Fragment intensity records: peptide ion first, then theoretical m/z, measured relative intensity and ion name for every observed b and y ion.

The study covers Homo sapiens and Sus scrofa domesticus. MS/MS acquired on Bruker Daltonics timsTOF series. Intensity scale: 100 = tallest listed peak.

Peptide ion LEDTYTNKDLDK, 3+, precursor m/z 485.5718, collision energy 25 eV
243.134 79 b(2)
262.140 52 y(2)
375.224 41 y(3)
417.222 17 y(7)++
490.251 52 y(4)
498.753 68 y(8)++
549.277 77 y(9)++
606.791 97 y(10)++
618.346 53 y(5)
671.312 100 y(11)++
732.389 23 y(6)
833.436 49 y(7)
996.500 19 y(8)
1097.547 24 y(9)

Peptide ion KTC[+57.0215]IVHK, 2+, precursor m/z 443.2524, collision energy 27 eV
284.172 47 y(2)
383.240 28 y(3)
390.181 14 b(3)
496.324 46 y(4)
503.265 14 b(4)
602.333 64 b(5)
656.355 41 y(5)
739.392 55 b(6)
757.403 100 y(6)

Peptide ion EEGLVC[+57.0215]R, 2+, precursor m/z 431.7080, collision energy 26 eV
259.092 4 b(2)
316.114 10 b(3)
335.150 33 y(2)
429.198 2 b(4)
434.218 85 y(3)
547.302 18 y(4)
604.324 100 y(5)
733.366 12 y(6)

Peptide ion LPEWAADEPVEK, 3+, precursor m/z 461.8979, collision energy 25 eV
236.642 70 y(4)++
276.155 39 y(2)
340.187 41 b(3)
375.224 26 y(3)
472.277 55 y(4)
526.266 29 b(4)
597.303 42 b(5)
601.319 37 y(5)
668.340 36 b(6)
716.346 100 y(6)
783.367 38 b(7)
787.383 11 y(7)
858.420 21 y(8)

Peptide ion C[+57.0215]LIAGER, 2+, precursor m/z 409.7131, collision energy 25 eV
274.122 41 b(2)
304.162 59 y(2)
361.183 83 y(3)
432.220 13 y(4)
545.304 100 y(5)
658.388 64 y(6)

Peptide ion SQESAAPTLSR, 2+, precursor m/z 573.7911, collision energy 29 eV
216.098 49 b(2)
345.140 31 b(3)
432.173 6 b(4)
476.283 26 y(4)
503.210 36 b(5)
573.336 94 y(5)
574.247 42 b(6)
644.373 64 y(6)
715.410 100 y(7)
802.442 47 y(8)
931.484 75 y(9)

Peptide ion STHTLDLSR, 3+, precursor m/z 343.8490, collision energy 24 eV
262.151 100 y(2)
326.146 38 b(3)
375.235 53 y(3)
421.230 61 y(7)++
427.194 91 b(4)
428.214 68 b(8)++
490.262 72 y(4)
540.278 28 b(5)
603.346 14 y(5)
655.305 36 b(6)
704.394 40 y(6)

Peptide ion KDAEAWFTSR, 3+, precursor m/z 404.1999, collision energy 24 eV
244.129 40 b(2)
262.151 19 y(2)
315.166 15 b(3)
351.166 38 b(6)++
363.199 100 y(3)
444.209 77 b(4)
510.267 90 y(4)
515.246 51 b(5)
696.346 34 y(5)
701.325 49 b(6)

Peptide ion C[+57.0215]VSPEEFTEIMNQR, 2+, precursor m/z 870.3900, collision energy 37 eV
260.106 71 b(2)
347.138 45 b(3)
417.220 82 y(3)
548.261 52 y(4)
573.234 63 b(5)
661.345 74 y(5)
702.276 56 b(6)
849.345 38 b(7)
891.435 45 y(7)
950.392 100 b(8)
1038.504 7 y(8)
1079.435 42 b(9)
1167.546 16 y(9)
1192.519 28 b(10)
1296.589 73 y(10)
1393.642 55 y(11)
1480.674 8 y(12)

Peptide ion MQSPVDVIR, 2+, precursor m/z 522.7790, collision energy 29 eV
260.106 46 b(2)
288.203 51 y(2)
387.271 53 y(3)
502.298 39 y(4)
601.367 15 y(5)
698.420 35 y(6)
785.452 100 y(7)
913.510 27 y(8)

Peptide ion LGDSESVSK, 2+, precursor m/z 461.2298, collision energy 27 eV
234.145 100 y(2)
420.245 76 y(4)
549.288 51 y(5)
636.320 62 y(6)
751.347 68 y(7)
808.368 93 y(8)